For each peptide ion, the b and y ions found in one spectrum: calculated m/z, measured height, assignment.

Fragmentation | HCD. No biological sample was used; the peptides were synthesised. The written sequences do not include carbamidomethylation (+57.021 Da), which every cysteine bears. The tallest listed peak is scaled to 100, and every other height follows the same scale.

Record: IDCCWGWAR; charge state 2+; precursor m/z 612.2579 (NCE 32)
175.119=32 = y1
229.118=28 = b2
246.156=30 = y2
389.149=18 = b3
418.187=2 = y6²⁺
432.235=18 = y3
489.257=89 = y4
498.202=24 = y7²⁺
549.180=3 = b4
675.336=94 = y5
835.367=75 = y6
978.360=5 = b7
995.397=74 = y7
1110.424=100 = y8

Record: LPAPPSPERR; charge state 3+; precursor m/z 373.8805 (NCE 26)
166.114=1 = y2²⁺
175.119=6 = y1
211.144=5 = b2
279.161=1 = y4²⁺
282.181=1 = b3
322.677=1 = y5²⁺
331.220=5 = y2
371.204=14 = y6²⁺
419.730=100 = y7²⁺
455.249=45 = y8²⁺
503.775=45 = y9²⁺
557.315=2 = y4
644.347=1 = y5
741.400=5 = y6
838.453=1 = y7

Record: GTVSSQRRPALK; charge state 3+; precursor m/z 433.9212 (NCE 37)
147.113=16 = y1
159.076=17 = b2
260.197=5 = y2
428.287=5 = y4
436.738=2 = b8²⁺
478.293=9 = y8²⁺
520.783=6 = b10²⁺
521.809=100 = y9²⁺
571.344=88 = y10²⁺
577.325=4 = b11²⁺
584.388=3 = y5
621.867=5 = y11²⁺

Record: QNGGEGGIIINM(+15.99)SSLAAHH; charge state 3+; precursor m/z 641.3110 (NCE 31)
156.077=58 = y1
243.109=21 = b2
293.136=25 = y2
364.173=29 = y3
435.200=64 = y8²⁺
435.210=64 = y4
492.222=54 = y9²⁺
548.294=36 = y5
548.764=37 = y10²⁺
600.237=8 = b7
605.306=33 = y11²⁺
635.326=58 = y6
713.321=60 = b8
718.869=21 = y14²⁺
722.358=100 = y7
783.391=6 = y15²⁺
826.405=35 = b9
840.412=7 = y17²⁺
869.393=50 = y8
939.489=7 = b10
983.436=95 = y9
1053.532=5 = b11
1096.520=43 = y10
1209.604=14 = y11

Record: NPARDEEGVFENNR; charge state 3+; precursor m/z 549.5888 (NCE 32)
175.119=4 = y1
212.103=2 = b2
283.140=1 = b3
289.162=3 = y2
340.162=18 = y5²⁺
342.159=1 = b6²⁺
389.696=1 = y6²⁺
403.205=28 = y3
406.680=2 = b7²⁺
435.191=6 = b8²⁺
439.241=1 = b4
484.725=1 = b9²⁺
532.247=47 = y4
554.268=2 = b5
679.316=100 = y5
682.813=3 = y11²⁺
683.311=7 = b6
718.332=14 = y12²⁺
766.858=15 = y13²⁺
778.384=5 = y6
812.353=6 = b7
835.406=10 = y7
869.375=44 = b8
964.448=1 = y8
968.443=15 = b9
1115.512=1 = b10
1208.518=1 = y10

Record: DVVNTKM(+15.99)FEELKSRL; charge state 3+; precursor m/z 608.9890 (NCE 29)
132.102=19 = y1
215.103=92 = b2
308.711=22 = y5²⁺
314.171=17 = b3
373.232=9 = y6²⁺
375.235=22 = y3
503.330=30 = y4
511.287=25 = y8²⁺
529.262=4 = b5
540.755=5 = b9²⁺
584.805=11 = y9²⁺
616.414=12 = y5
648.853=25 = y10²⁺
699.376=42 = y11²⁺
745.457=16 = y6
756.398=98 = y12²⁺
804.392=6 = b7
805.932=100 = y13²⁺
874.499=8 = y7
1021.568=9 = y8